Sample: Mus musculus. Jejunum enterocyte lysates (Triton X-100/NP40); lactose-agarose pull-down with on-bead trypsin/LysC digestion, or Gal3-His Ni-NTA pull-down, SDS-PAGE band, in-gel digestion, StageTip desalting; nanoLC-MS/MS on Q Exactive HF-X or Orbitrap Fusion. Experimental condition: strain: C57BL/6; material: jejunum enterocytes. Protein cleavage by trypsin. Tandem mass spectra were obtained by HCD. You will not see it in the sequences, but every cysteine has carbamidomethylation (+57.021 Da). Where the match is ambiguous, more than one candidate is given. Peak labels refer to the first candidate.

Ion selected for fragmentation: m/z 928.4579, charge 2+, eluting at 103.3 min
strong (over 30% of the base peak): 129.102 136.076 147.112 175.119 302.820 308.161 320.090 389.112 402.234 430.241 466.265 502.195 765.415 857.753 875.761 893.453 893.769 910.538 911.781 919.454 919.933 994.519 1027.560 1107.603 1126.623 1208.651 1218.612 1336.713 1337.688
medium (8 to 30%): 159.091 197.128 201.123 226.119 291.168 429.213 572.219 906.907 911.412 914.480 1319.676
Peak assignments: [(147.11, "y1 +K"), (466.27, "y4 +TFA"), (765.42, "y7 +GLE"), (994.52, "y9 +TQ"), (1107.60, "y10 +L"), (1208.65, "y11 +T"), (1336.71, "y12 +Q"), (320.09, "b3 +DGM[Oxidation]"), (129.10, "y1-H2O"), (201.12, "y2-NH3"), (1319.68, "y12-NH3"), (389.11, "b4-H2O"), (502.20, "b5-H2O"), (919.45, "prec-H2O^2+")]
First choice: DGM[Oxidation]SLQTLTQGLETFAK
Chance of being right: 0.99
Other contenders: -
Modifications: oxidation on M3
Theoretical neutral mass: 1854.9033 Da
Explained intensity: 37%
Backbone bonds with an ion: 8 of 16
Species: Mus musculus